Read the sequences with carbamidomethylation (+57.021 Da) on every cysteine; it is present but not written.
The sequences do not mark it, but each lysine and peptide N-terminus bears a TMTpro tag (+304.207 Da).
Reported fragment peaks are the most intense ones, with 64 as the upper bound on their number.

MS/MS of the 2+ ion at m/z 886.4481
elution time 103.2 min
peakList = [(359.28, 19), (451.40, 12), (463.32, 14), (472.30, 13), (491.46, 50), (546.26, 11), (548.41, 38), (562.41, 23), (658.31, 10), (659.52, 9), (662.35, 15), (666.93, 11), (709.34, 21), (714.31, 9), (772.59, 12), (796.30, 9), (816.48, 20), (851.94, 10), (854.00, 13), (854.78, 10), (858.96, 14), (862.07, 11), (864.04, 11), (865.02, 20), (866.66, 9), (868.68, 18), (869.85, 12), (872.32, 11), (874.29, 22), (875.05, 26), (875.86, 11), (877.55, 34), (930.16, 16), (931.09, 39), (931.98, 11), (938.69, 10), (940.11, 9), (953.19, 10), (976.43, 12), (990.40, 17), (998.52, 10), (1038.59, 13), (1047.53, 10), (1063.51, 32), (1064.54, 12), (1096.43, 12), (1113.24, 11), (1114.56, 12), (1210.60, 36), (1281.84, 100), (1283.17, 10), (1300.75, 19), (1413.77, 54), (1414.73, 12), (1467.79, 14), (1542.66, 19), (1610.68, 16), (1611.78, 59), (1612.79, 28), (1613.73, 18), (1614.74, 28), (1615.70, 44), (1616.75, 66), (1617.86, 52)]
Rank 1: WAFSCGTWLPSR
Estimated confidence: firm
Not ruled out: none
Mods: only the fixed ones; Calculated monoisotopic mass: 1770.8837 Da; Precursor mass error: -1.1 ppm; Matched intensity: 37%; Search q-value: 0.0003; From protein: L-aminoadipate-semialdehyde dehydrogenase-phosphopantetheinyl transferase (AASDHPPT, Q9NRN7); Species: Homo sapiens; Neutral mass: 1770.882 Da; Order taken from the database: G6-T7, P10-R12
What each peak is:
  359.28 y3 +PSR
  472.30 y4 +L
  658.31 y5 +W
  816.48 y7 +GT
  976.43 y8 +C
  1063.51 y9 +S
  1210.60 y10 +F
  1281.84 y11 +A
  491.46 b1 +W
  562.41 b2 +A
  709.34 b3 +F
  1114.56 b7
  1300.75 b8 +W
  1413.77 b9 +L
  463.32 a1
  877.55 prec-H2O++
  1064.54 y9 isotope
  1414.73 b9 isotope

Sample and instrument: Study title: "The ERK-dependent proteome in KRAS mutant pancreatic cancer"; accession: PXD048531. Organism: Homo sapiens. Conditions of this sample: material: cultured cells; health: pancreatic ductal adenocarcinoma (KRAS mutant); extract: total peptides (global proteome); multiplexed conditions: SCH772984 1 uM vs vehicle (DMSO), 1 h and 24 h; fraction: 8. The digesting enzyme was trypsin. Instrument: Orbitrap Fusion Lumos (fragmentation by CID). Low-resolution MS/MS; allow 0.5 m/z on fragment masses.